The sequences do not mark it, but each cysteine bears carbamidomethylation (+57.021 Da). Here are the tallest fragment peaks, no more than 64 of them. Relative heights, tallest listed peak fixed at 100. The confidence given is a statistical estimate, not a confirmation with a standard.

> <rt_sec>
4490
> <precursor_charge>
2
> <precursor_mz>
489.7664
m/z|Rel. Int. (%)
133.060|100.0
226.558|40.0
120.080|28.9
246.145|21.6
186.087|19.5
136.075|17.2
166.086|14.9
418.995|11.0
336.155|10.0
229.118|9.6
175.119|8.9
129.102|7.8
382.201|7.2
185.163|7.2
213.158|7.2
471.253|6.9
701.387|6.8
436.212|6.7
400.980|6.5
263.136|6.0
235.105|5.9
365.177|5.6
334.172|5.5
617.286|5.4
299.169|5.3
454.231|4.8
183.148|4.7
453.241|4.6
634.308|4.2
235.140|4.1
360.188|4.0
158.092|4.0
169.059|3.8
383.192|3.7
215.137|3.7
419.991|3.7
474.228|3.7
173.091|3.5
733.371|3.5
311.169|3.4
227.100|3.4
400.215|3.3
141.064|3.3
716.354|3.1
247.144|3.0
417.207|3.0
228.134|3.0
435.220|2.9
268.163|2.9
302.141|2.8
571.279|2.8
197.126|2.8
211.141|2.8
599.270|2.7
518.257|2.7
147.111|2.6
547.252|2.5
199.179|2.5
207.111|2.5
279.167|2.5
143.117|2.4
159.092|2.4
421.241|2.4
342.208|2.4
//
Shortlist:
  ANLTAYVLN | 0.99
Modifications: none | Molecular formula: C44H71N11O14 | Calculated monoisotopic mass: 977.5182 Da | Error: +0.1 ppm | Share of listed intensity explained: 59% | Cleavages seen: 7 of 8 | Protein match: ABC-type Fe3+-hydroxamate transport system, periplasmic component (Ferpe_0795, H9UBL8) | Protein's organism: Fervidobacterium pennivorans | Order not shown by the fragments: A1-N2
Fragment annotation:
133.060,y1
136.075,imm. Y
158.092,a2
169.059,b2-17
173.091,internal TA
185.163,internal VL-28
186.087,b2
197.126,internal LT-18
207.111,internal AY-28
213.158,internal VL
215.137,internal LT
228.134,y2-18
229.118,y2-17
235.105,internal AY
235.140,internal YV-28
246.145,y2
263.136,internal YV
299.169,b3
334.172,internal AYV
336.155,internal TAY
382.201,b4-18
383.192,b4-17
400.215,b4
435.220,internal TAYV
453.241,b5-18
454.231,b5-17
471.253,b5
617.286,b6-17
634.308,b6
716.354,b7-17
733.371,b7

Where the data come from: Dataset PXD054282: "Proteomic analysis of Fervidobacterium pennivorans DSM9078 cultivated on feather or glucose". This sample is of Fervidobacterium pennivorans DSM 9078 origin. Proteins were cut into peptides with trypsin. Which instrument? Orbitrap Exploris 480.